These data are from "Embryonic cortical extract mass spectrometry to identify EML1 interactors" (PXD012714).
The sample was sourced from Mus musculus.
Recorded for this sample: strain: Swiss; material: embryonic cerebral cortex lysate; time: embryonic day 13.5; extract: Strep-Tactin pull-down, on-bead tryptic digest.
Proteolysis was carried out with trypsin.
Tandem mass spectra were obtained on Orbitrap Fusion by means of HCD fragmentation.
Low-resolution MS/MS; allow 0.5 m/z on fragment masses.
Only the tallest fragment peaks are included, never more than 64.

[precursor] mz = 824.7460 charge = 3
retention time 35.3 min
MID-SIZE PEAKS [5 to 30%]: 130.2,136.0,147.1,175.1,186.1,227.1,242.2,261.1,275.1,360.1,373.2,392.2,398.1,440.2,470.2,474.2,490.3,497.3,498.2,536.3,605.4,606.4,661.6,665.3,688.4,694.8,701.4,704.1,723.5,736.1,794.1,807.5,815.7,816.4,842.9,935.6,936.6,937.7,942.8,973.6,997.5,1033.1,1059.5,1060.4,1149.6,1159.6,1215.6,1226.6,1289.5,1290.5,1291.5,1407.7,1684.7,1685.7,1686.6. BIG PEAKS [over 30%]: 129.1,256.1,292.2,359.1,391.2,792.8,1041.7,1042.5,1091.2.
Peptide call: YKVPDGKPENEFAFNAEFKNK, probability 0.99
Theoretical neutral mass: 2471.2121 Da; Mass error: +1.6 ppm; Matched intensity: 46%; Bonds covered: 11 of 20; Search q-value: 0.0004; Source protein: Inorganic pyrophosphatase (Ppa1, Q9D819); Residues the ladder does not order: Y1-K2, P4-D5, G6-K7, P8-E11, F12-A13, F14-N15, F18-K19
Labelled peaks:
mz,ion
129.1,y1-18
136.0,imm Y
147.1,y1
261.1,y2
275.1,b2-17
292.2,b2
373.2,b3-18
391.2,b3
392.2,b3 isotope
470.2,b4-18
490.3,y8-18^2
536.3,y4
665.3,y5
736.1,y6
842.9,y14^2
935.6,y16^2
997.5,y8
1041.7,y18^2
1091.2,y19^2
1215.6,y10
1684.7,y14
1685.7,y14 isotope